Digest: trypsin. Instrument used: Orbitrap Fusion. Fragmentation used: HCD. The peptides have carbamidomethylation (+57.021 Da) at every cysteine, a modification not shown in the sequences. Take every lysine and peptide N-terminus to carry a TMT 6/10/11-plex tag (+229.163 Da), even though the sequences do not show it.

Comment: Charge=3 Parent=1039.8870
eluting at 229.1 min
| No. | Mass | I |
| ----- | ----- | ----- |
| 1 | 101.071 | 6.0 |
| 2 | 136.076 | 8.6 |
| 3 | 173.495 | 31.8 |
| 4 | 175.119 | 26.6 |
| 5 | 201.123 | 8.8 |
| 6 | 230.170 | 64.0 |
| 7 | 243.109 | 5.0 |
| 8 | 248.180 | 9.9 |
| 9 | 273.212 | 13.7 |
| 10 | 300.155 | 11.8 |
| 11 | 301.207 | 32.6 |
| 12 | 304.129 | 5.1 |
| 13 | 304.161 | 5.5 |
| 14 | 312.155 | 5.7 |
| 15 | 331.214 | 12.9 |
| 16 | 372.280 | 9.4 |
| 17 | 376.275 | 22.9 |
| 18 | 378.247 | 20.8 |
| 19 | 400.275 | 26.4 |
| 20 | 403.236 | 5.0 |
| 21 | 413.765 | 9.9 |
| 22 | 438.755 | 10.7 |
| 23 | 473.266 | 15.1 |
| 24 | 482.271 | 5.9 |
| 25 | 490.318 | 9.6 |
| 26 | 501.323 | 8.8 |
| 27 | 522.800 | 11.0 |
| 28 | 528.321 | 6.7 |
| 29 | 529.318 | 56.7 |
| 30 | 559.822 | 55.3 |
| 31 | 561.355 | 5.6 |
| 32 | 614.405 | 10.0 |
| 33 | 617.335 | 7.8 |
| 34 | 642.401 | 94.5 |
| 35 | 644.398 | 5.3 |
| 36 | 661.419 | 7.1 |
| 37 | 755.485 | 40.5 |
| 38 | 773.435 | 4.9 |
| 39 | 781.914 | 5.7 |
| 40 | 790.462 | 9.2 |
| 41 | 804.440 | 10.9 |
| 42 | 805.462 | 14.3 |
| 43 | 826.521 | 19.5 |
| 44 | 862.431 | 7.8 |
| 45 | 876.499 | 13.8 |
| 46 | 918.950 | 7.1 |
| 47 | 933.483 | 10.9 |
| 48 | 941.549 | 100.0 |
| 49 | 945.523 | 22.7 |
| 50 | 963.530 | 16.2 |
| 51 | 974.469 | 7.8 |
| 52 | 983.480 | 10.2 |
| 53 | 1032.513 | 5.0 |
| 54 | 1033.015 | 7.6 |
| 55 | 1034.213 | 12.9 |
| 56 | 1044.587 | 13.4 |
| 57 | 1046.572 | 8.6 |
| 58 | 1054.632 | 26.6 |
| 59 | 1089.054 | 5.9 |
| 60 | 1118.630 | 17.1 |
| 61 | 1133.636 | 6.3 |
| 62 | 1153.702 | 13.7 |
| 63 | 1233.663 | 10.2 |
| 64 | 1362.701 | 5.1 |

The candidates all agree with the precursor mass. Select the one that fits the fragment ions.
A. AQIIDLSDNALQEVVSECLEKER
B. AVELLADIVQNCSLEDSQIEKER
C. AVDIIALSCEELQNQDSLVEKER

AVELLADIVQNCSLEDSQIEKER (B). How many b and y ions does each candidate match? 6 for A, 23 for B and 7 for C.

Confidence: 99%
Fragment assignments:
  101.07 imm(Q)
  175.12 y1+
  201.12 internal-SL
  230.17 intact tag
  243.11 internal-QN
  273.21 a1+
  300.16 internal-LAD
  301.21 b1+
  304.16 y2+
  331.21 y3++
  372.28 a2+
  400.28 b2+
  501.32 a3+
  529.32 b3+
  559.82 y7++
  614.41 a4+
  617.34 y8++
  642.40 b4+
  644.40 y3-NH3+
  661.42 y3+
  755.49 b5+
  773.44 y4-NH3+
  781.91 y11++
  790.46 y4+
  826.52 b6+
  918.95 y13++
  941.55 b7+
  974.47 y14-NH3++
  1032.51 y15++
  1033.02 y15++ 13C
  1034.21 parent-NH3+++
  1054.63 b8+
  1089.05 y16++
  1118.63 y7+
  1153.70 b9+
  1233.66 y8+
  1362.70 y9+